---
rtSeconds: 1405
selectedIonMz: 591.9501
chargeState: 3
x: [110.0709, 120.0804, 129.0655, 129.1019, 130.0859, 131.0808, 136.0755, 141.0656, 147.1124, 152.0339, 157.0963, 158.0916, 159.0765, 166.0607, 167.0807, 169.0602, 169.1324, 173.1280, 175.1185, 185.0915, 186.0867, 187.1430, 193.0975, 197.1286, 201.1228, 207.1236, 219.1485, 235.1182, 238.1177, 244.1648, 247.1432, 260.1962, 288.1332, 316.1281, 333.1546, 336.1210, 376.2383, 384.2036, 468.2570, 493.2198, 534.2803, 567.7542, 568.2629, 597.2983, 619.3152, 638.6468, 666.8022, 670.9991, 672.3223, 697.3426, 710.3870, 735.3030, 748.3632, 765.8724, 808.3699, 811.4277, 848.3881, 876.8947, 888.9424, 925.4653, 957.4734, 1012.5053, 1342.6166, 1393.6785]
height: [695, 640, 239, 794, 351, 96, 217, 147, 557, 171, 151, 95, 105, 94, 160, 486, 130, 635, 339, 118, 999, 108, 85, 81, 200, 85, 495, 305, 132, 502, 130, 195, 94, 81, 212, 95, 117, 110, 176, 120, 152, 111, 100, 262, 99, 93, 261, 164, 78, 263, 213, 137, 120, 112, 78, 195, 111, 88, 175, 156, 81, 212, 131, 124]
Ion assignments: {"immonium H": 110.0709, "immonium F": 120.0804, "y1-H2O": 129.1019, "y1-NH3": 130.0859, "internal GT-CO": 131.0808, "internal GT-H2O": 141.0656, "y1": 147.1124, "internal VG": 157.0963, "a2": 158.0916, "internal GT": 159.0765, "b2-NH3": 169.0602, "b2": 186.0867, "internal HP-CO": 207.1236, "internal FV-CO": 219.1485, "internal HP": 235.1182, "y2": 244.1648, "internal FV": 247.1432, "b3-NH3": 316.1281, "b3": 333.1546, "y4": 468.2570, "y5": 597.2983, "y6": 710.3870, "y7": 811.4277, "y8": 925.4653, "y9": 1012.5053, "y13": 1342.6166}
Interpretation: GQFVGDGTSNTIESHPK
Confidence: 0.99
Modified residues: none
Elemental formula: C75H116N22O28
Calculated mass: 1772.8329 Da
Mass error: -2.5 ppm
Bonds covered: 11 of 16
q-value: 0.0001
Protein: S phase cyclin A-associated protein in the endoplasmic reticulum (SCAPER, Q9BY12)
Taxon: Homo sapiens
Order not fixed by the main ion series: G1-Q2, G5-T8, S14-H15

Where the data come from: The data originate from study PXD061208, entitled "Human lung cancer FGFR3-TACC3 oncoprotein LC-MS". The sample under study is from Homo sapiens. Recorded for this sample: strain: A549; material: cell lysate immunoprecipitate; genotype: FGFR3 overexpression; extract: anti-FLAG immunoprecipitation. The protein sample was treated with trypsin for digestion. Run on Orbitrap Exploris 480, fragmented with HCD.